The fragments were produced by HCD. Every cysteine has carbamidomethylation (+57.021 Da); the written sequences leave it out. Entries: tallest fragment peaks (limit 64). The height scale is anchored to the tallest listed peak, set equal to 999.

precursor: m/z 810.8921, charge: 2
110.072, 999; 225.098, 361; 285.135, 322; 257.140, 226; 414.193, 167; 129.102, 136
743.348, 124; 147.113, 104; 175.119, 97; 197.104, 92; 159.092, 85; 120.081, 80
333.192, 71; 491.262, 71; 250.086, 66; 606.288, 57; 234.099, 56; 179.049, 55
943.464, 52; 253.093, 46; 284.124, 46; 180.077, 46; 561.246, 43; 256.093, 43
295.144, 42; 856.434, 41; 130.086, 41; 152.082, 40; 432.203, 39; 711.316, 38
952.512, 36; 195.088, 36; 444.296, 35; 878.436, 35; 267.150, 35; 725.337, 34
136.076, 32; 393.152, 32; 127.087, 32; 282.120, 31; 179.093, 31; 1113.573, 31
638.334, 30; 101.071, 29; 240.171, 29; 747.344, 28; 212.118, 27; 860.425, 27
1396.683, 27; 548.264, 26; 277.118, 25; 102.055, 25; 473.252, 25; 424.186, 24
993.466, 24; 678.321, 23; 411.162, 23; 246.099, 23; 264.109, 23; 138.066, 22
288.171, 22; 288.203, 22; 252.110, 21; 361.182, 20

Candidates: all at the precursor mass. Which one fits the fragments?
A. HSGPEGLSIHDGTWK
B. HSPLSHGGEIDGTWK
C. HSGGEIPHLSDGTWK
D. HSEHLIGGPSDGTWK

A, that is, HSGPEGLSIHDGTWK. Matched b and y ions per candidate: 13 for A, 6 for B, 9 for C and 6 for D.

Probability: 0.98
Fragment annotation:
147.113  y1
333.192  y2
491.262  y4
606.288  y5
743.348  y6
856.434  y7
943.464  y8
1113.573  y10
1396.683  y13
225.098  b2
282.120  b3
678.321  b7
878.436  b9
129.102  y1-H2O
130.086  y1-NH3
473.252  y4-H2O
725.337  y6-H2O
264.109  b3-H2O
747.344  b8-H2O
860.425  b9-H2O
197.104  a2
253.093  int. HD
284.124  int. GPE
411.162  int. HDGT
102.055  imm. E
110.072  imm. H
159.092  imm. W